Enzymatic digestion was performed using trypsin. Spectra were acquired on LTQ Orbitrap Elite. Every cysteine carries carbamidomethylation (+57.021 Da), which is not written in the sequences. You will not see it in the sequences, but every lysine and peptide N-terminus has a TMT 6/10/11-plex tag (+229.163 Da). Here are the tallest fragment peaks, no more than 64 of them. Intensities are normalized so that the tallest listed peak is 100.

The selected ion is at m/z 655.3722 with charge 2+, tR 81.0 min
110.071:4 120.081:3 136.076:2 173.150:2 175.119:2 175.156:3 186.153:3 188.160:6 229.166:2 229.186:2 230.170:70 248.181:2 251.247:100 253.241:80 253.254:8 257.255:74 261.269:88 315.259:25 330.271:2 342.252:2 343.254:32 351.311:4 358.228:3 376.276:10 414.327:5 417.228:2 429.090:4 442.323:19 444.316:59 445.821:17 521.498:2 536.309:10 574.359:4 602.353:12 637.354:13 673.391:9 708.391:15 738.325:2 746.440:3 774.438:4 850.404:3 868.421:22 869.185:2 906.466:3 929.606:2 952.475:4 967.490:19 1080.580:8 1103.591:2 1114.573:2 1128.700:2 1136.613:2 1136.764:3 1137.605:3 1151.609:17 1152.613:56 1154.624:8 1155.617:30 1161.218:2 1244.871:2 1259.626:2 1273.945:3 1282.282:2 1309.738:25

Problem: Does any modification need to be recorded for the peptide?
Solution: No.

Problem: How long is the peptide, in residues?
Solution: Peptide length = 7 residues.

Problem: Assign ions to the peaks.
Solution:
mz,ion
376.276,y1 +K
536.309,y2 +C
637.354,y3 +T
708.391,y4 +A
868.421,y5 +C
967.490,y6 +V
343.254,b1 +L
442.323,b2 +V
602.353,b3 +C
673.391,b4 +A
774.438,b5 +T
850.404,y5-H2O
315.259,a1
414.327,a2
574.359,a3
746.440,a5
1309.738,prec
230.170,whole tag

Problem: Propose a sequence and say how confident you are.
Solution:
1. LVCATCK	0.99

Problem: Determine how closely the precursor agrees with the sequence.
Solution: m/z calculated: 655.3723. Resulting error: -0.1 ppm.

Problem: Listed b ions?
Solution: b1, b2, b3, b4 and b5.

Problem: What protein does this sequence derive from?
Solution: RNA helicase (MGAL_10B054244, A0A8B6DFS3), residues 844 to 850.